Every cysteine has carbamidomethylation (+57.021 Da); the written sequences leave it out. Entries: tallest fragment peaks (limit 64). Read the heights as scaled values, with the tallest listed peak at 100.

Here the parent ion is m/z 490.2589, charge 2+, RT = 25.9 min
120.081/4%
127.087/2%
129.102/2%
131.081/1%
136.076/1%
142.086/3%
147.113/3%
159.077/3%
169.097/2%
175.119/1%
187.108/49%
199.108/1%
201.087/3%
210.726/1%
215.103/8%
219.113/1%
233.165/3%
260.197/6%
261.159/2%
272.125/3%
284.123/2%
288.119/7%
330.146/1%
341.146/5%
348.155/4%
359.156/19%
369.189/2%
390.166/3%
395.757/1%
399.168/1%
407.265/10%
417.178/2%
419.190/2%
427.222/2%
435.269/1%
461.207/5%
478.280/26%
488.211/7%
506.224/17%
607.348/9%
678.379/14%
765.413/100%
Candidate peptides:
  DVSAEAFIK	near certain, 99%
Molecular formula: C44H70N10O15; Theoretical neutral mass: 978.5022 Da; Precursor error: +1.1 ppm; Explained intensity: 75%; Observed mass: 978.503 Da; Order not fixed by the main ion series: D1-V2, E5-A6
Peak identities: y1 +K 147.113, y2 +I 260.197, y3 +F 407.265, y5 +EA 607.348, y6 +A 678.379, y7 +S 765.413, b2 +DV 215.103, y1-H2O 129.102, b3-H2O 284.123, a2 187.108, internal-SA-CO 131.081, internal-SA 159.077, internal-AE 201.087, internal-AF 219.113, internal-FI-CO 233.165, internal-FI 261.159, internal-AEA 272.125, internal-SAE 288.119, internal-EAF-H2O 330.146, internal-EAF 348.155, internal-SAEA 359.156, internal-AEAF 419.190, F immonium 120.081

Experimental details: The sample derives from Polytomella sp. SAG 198.80. Experimental condition: strain: SAG 198.80; material: cells; medium: HBP medium with butyrate (1 gC/L); time: exponential growth phase. The sample was digested using trypsin. Data were collected on Q Exactive HF.